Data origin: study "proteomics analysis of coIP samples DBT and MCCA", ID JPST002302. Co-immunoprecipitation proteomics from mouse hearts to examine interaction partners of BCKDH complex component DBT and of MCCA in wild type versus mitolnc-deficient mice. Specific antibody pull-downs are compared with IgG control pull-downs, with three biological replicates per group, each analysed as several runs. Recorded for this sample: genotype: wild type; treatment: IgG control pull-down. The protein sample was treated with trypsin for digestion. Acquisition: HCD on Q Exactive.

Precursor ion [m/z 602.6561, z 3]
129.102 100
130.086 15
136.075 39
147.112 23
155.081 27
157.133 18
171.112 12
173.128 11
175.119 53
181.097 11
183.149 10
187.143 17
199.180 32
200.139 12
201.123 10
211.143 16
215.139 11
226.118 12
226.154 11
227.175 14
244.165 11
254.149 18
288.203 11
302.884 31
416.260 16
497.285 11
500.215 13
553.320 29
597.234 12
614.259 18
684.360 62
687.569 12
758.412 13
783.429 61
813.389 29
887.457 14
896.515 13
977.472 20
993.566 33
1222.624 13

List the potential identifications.
KAPGVMDNPLVMHQLR, probability 0.99

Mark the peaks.
175.119: y1 | 200.139: b2 | 226.118: int. APG | 254.149: int. PGV | 288.203: y2 | 416.260: y3 | 497.285: y8^2 | 500.215: int. PGVMD | 553.320: y4 | 614.259: int. PGVMDN | 684.360: y5 | 783.429: y6 | 813.389: b8 | 896.515: y7 | 993.566: y8 | 1222.624: y10

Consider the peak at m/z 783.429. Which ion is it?
Ion: y6. m/z: 783.429. Corresponds to the last 6 residues (VMHQLR), charge 1+.

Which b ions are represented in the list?
b2 and b8.

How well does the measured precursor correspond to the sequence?
The calculated m/z equals 602.6553; accordingly, the error equals +1.4 ppm.